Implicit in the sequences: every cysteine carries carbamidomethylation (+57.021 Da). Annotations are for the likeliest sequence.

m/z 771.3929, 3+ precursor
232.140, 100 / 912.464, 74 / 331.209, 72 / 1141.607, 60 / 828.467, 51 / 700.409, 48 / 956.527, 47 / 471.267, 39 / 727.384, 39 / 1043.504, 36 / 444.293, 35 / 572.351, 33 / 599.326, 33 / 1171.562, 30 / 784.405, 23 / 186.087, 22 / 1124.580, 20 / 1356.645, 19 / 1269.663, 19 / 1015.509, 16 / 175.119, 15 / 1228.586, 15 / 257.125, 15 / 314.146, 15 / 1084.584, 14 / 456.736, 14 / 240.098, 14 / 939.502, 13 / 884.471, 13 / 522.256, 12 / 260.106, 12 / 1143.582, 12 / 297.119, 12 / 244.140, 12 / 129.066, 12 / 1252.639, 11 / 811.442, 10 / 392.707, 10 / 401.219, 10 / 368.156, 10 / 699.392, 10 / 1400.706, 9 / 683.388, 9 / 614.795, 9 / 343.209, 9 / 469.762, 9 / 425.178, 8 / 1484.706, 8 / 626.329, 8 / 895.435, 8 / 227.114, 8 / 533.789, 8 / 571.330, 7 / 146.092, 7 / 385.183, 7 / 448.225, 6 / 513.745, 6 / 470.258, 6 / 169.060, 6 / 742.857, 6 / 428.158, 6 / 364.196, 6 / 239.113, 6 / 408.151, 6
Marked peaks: y1 +R at 175.119; y2 +G at 232.140; y3 +V at 331.209; y4 +I at 444.293; y5 +Q at 572.351; y6 +Q at 700.409; y7 +Q at 828.467; y8 +Q at 956.527; y9 +Q at 1084.584; y10 +G at 1141.607; y11 +Q at 1269.663; y12 +M at 1400.706; b2 +SR at 244.140; b3 +V at 343.209; b4 +Q at 471.267; b5 +Q at 599.326; b6 +Q at 727.384; b6++ at 364.196; b7 +G at 784.405; b7++ at 392.707; b8 +Q at 912.464; b8++ at 456.736; b9 +M at 1043.504; b9++ at 522.256; b10 +Q at 1171.562; b11 +G at 1228.586; b11++ at 614.795; b12 +Q at 1356.645; b13 +Q at 1484.706; b13++ at 742.857; y6-NH3 at 683.388; y7-NH3 at 811.442; y8-NH3 at 939.502; y8-NH3++ at 470.258; y10-NH3 at 1124.580; y11-NH3 at 1252.639; b2-NH3 at 227.114; b8-NH3 at 895.435; b8-NH3++ at 448.225; b9-NH3++ at 513.745; a5 at 571.330; a6 at 699.392; a8 at 884.471; a9 at 1015.509; int. QG at 186.087; int. QQ at 257.125; int. QM at 260.106; int. QQG at 314.146; int. QQQ at 385.183
Best match: SRVQQQGQMQGQQQQQIVGR
Assignment confidence: 99%
Modified residues: none; Theoretical neutral mass: 2311.1564 Da; Cleavages seen: 18 of 19; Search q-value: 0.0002; Species: Brassica napus; Precursor neutral mass: 2311.157 Da; Stretches of unproven order: S1-R2

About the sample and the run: Experimental condition: organism: Brassica napus; material: rapeseed protein isolate; extract: alkaline extraction, acid precipitation, soluble at pH 7.2, ultrafiltration 3 kDa. Protease used: trypsin. MS instrument: Orbitrap Exploris 480 | fragmentation: HCD.